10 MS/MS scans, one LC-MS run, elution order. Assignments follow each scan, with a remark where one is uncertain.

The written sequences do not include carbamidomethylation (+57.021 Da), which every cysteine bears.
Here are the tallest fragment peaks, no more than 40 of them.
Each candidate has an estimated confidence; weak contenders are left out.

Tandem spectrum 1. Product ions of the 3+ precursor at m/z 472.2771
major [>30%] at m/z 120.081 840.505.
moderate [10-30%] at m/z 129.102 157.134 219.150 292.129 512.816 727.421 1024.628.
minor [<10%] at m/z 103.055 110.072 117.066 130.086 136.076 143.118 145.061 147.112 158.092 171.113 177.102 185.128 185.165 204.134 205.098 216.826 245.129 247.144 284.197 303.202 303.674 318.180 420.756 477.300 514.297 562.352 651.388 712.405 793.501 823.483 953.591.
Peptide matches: {"SGFVAILGRPNVGK": 0.99}
Peaks accounted for: 117.07 (a(2)) | 120.08 (Imm-F) | 129.10 (y(1)-H2O) | 130.09 (y(1)-NH3) | 143.12 (internal VA-CO) | 145.06 (b(2)) | 147.11 (y(1)) | 157.13 (internal AI-CO) | 171.11 (internal VA) | 177.10 (internal GF-CO) | 185.13 (internal AI) | 204.13 (y(2)) | 205.10 (internal GF) | 219.15 (internal FV-CO) | 247.14 (internal FV) | 284.20 (internal VAI) | 292.13 (b(3)) | 303.20 (y(3)) | 318.18 (internal FVA) | 420.76 (y(8) 2+) | 477.30 (y(9) 2+) | 512.82 (y(10) 2+) | 514.30 (y(5)) | 562.35 (y(11) 2+) | 727.42 (y(7)) | 823.48 (y(8)-NH3) | 840.51 (y(8)) | 953.59 (y(9)) | 1024.63 (y(10))

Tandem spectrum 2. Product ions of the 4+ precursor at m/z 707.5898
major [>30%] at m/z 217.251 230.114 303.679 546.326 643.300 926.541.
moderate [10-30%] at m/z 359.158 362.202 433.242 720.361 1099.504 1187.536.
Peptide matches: {"TQEFDSQPSETDKLMTNDTIIASQK": 0.60}
Peaks accounted for: 230.11 (b(2)) | 359.16 (b(3)) | 362.20 (y(3)) | 433.24 (y(4)) | 546.33 (y(5))

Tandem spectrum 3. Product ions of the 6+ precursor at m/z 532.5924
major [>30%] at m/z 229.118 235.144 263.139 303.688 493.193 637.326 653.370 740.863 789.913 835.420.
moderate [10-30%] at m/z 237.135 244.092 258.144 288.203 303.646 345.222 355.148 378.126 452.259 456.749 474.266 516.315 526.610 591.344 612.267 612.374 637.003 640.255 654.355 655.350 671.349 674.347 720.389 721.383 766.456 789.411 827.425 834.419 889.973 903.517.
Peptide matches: {"YVDDFSQAGADIMTVHVEATHHIHGALQK": 0.90}
Peaks accounted for: 235.14 (a(2)) | 244.09 (internal GAD) | 258.14 (y(2)-NH3) | 263.14 (b(2)) | 378.13 (internal DDF) | 452.26 (y(8) 2+) | 493.19 (b(4)) | 516.32 (y(5)) | 526.61 (y(14) 3+) | 612.27 (a(5)) | 637.00 (y(17) 3+) | 640.26 (b(5)) | 653.37 (y(6)) | 671.35 (y(12) 2+) | 766.46 (y(7)) | 789.41 (y(14) 2+) | 903.52 (y(8))

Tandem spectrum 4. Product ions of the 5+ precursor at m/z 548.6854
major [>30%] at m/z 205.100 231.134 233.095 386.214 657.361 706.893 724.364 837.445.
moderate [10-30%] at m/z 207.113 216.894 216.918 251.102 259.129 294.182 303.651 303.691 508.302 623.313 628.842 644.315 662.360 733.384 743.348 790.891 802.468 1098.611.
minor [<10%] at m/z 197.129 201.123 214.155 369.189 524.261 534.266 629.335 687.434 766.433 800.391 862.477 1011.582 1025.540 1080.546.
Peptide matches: {"QITEGHALGIHSFSHVYSLLYPNR": 0.60}
Peaks accounted for: 214.16 (a(2)) | 386.21 (y(3)) | 662.36 (y(5)) | 862.48 (y(7)) | 1025.54 (y(8))

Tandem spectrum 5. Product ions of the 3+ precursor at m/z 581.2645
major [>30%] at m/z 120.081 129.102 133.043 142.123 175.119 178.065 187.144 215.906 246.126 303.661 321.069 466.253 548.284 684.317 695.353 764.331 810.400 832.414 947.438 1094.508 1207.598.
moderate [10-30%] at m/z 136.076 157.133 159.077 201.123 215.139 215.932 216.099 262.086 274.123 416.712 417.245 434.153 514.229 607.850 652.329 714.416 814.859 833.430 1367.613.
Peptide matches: {"LTCCLFDHFMLER": 0.99}
Peaks accounted for: 120.08 (Imm-F) | 133.04 (Imm-C(cam)) | 175.12 (y(1)) | 187.14 (a(2)) | 215.14 (b(2)) | 246.13 (internal CL-CO) | 262.09 (internal TC) | 274.12 (internal CL) | 321.07 (internal CC) | 416.71 (y(6) 2+) | 417.25 (y(3)) | 434.15 (internal CCL) | 548.28 (y(4)) | 684.32 (y(10) 2+) | 695.35 (y(5)) | 764.33 (y(11) 2+) | 814.86 (y(12) 2+) | 832.41 (y(6)) | 947.44 (y(7)) | 1094.51 (y(8)) | 1207.60 (y(9)) | 1367.61 (y(10))

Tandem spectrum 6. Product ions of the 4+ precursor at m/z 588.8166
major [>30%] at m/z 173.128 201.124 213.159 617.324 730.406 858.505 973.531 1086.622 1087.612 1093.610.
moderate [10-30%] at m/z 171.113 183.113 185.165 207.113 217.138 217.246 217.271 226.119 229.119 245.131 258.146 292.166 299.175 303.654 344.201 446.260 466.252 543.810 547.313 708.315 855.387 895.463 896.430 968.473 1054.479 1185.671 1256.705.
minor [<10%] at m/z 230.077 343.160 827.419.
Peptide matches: {"ISAYKEEFQAVIDKIGNGLEK": 0.99}
Peaks accounted for: 171.11 (internal AV) | 173.13 (a(2)) | 183.11 (b(2)-H2O) | 185.17 (internal VI-CO) | 201.12 (b(2)) | 213.16 (internal VI) | 229.12 (internal ID) | 258.15 (y(2)-H2O) | 292.17 (internal YK) | 446.26 (y(4)) | 543.81 (y(10) 2+) | 617.32 (y(6)) | 730.41 (y(7)) | 858.51 (y(8)) | 895.46 (y(16) 2+) | 968.47 (b(8)) | 973.53 (y(9)) | 1086.62 (y(10)) | 1185.67 (y(11)) | 1256.71 (y(12))

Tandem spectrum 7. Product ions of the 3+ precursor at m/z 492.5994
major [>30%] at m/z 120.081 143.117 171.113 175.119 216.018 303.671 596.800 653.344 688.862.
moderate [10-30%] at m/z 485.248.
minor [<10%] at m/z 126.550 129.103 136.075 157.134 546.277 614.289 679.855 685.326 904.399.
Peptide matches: {"VAIIPTGTTNDFAR": 0.90}
Peaks accounted for: 120.08 (Imm-F) | 143.12 (a(2)) | 171.11 (b(2)) | 175.12 (y(1)) | 596.80 (y(11) 2+) | 653.34 (y(12) 2+) | 679.86 (y(13)-H2O 2+) | 688.86 (y(13) 2+)

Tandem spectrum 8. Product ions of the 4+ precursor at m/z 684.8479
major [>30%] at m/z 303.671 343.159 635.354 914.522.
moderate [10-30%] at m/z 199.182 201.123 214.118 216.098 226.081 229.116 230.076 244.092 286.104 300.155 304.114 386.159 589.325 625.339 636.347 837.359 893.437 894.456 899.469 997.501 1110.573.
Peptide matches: {"TSDYEQLLTDSFILIDEKGHVNAK": 0.60}
Peaks accounted for: 201.12 (y(2)-NH3) | 286.10 (b(3)-H2O) | 304.11 (b(3)) | 625.34 (y(6)) | 837.36 (b(7)) | 997.50 (y(9))

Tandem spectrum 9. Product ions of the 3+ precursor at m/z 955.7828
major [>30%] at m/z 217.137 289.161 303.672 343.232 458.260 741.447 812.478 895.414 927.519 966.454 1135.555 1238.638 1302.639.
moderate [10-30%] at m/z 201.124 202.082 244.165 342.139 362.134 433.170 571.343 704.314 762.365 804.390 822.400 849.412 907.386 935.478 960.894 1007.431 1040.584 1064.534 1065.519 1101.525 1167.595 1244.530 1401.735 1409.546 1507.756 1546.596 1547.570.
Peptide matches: {"NSSAGTGFNAANGEWVDM(+15.99)IDAGIIDPVK": 0.90}
Peaks accounted for: 202.08 (b(2)) | 342.14 (b(4)-H2O) | 343.23 (y(3)) | 362.13 (internal VDM(+15.99)) | 458.26 (y(4)) | 571.34 (y(5)) | 741.45 (y(7)) | 812.48 (y(8)) | 907.39 (b(10)) | 927.52 (y(9)) | 1040.58 (y(10)) | 1302.64 (y(12)) | 1401.74 (y(13))

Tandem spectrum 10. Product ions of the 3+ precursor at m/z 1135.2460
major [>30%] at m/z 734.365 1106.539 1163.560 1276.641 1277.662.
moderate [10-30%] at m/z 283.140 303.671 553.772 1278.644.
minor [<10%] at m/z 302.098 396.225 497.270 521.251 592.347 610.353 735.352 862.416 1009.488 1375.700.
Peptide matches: {"TLPNAIFTGFYLFDGEELVLGPFQGGVSCVR": 0.90}
Peaks accounted for: 283.14 (internal PNA) | 302.10 (internal DGE) | 396.23 (internal LPNA) | 497.27 (b(5)) | 521.25 (y(4)) | 553.77 (y(10) 2+) | 592.35 (b(6)-H2O) | 610.35 (b(6)) | 734.37 (y(7)) | 862.42 (y(8)) | 1009.49 (y(9)) | 1106.54 (y(10)) | 1163.56 (y(11)) | 1276.64 (y(12)) | 1375.70 (y(13))

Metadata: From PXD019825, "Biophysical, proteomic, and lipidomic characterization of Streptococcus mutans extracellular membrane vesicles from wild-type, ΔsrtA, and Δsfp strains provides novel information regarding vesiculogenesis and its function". The sample material stems from Streptococcus mutans serotype C. The sample: material: cytoplasmic membrane; medium: Terleckyj defined medium; genotype: wild type. The sample was digested using trypsin. Instrument: Q Exactive HF.